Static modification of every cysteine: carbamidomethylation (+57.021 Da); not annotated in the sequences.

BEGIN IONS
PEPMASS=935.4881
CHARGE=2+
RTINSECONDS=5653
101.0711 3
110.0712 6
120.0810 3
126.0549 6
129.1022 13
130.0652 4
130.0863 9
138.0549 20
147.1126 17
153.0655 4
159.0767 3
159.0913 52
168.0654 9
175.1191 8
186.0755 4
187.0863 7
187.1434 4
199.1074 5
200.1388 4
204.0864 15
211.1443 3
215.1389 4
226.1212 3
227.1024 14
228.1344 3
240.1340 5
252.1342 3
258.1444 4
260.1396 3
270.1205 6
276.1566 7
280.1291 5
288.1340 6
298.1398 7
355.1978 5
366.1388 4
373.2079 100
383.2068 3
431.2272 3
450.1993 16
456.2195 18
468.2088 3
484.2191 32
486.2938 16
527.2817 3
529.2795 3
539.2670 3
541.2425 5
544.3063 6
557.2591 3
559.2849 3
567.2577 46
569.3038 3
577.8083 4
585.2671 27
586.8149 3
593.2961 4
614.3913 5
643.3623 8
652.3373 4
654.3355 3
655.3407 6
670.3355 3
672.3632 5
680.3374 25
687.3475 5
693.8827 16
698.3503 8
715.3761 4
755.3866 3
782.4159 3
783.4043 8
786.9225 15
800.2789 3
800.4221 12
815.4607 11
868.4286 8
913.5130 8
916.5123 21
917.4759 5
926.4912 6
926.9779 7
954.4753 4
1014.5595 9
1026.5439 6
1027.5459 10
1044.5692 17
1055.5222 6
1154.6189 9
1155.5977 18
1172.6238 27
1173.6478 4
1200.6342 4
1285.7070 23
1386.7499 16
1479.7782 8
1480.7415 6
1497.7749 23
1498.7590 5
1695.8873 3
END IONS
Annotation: 101.0711 is imm(Q), 129.1022 is y1-H2O, 130.0863 is y1-NH3, 147.1126 is y1, 159.0913 is imm(W), 187.1434 is internal TL-CO, 199.1074 is internal PE-CO, 211.1443 is internal LP, 215.1389 is internal TL, 227.1024 is internal PE, 258.1444 is y2-H2O, 260.1396 is internal WT-CO, 276.1566 is y2, 280.1291 is b3-H2O, 288.1340 is internal WT, 298.1398 is b3, 355.1978 is y3-H2O, 373.2079 is y3, 431.2272 is internal TSNK, 484.2191 is b4, 486.2938 is y4, 529.2795 is internal WTLQ, 567.2577 is b5-H2O, 577.8083 is y10-H2O^2+, 585.2671 is b5, 586.8149 is y10^2+, 614.3913 is y5, 643.3623 is y11^2+, 680.3374 is b6-H2O, 693.8827 is y12^2+, 698.3503 is b6, 786.9225 is y13^2+, 815.4607 is y7, 916.5123 is y8, 926.4912 is parent-H2O^2+, 926.9779 is parent-NH3^2+, 954.4753 is b8, 1026.5439 is y9-H2O, 1027.5459 is y9-NH3, 1044.5692 is y9, 1055.5222 is b9, 1154.6189 is y10-H2O, 1155.5977 is y10-NH3, 1172.6238 is y10, 1285.7070 is y11, 1386.7499 is y12, 1479.7782 is b13-H2O, 1480.7415 is b13-NH3, 1497.7749 is b13
Possible peptides:
1) (-17.03)-QSVWTLQQTSNKLPEK - 99%
Formula: C83H132N22O27 | Calculated monoisotopic mass: 1868.9632 Da | Share of listed intensity explained: 70% | Bonds covered: 12 of 15 | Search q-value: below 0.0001 | Source protein: Prominin-1 (Prom1, O54990) | Residues: 699-714 | Protein's organism: Mus musculus | Neutral mass: 1868.962 Da

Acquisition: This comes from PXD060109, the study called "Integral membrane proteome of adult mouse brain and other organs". The origin of the sample is Mus musculus. Conditions of this sample: genotype: wild type; material: kidney; extract: integral membrane fraction (carbonate-extracted); time: adult. Proteins were cut into peptides with trypsin.